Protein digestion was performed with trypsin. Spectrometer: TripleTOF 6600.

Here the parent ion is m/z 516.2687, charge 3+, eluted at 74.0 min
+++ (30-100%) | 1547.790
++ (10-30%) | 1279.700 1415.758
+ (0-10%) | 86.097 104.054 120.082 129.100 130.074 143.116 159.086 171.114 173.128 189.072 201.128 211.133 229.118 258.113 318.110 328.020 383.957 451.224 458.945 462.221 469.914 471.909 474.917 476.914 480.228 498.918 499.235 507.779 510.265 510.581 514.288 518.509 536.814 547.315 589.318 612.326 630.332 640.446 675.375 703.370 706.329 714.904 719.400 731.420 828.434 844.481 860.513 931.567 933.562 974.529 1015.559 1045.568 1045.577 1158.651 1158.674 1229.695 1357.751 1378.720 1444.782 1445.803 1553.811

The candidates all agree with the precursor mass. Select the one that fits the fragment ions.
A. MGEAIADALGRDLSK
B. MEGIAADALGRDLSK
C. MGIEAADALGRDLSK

MGEAIADALGRDLSK (A).

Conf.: 99%
Interpreted peaks: 86.097: imm(L/I), 104.054: imm(M), 189.072: b2, 318.110: b3, 510.265: parent-18^3, 514.288: y10-18^2, 675.375: y6, 974.529: y9, 1045.568: y10, 1158.651: y11, 1229.695: y12, 1415.758: y14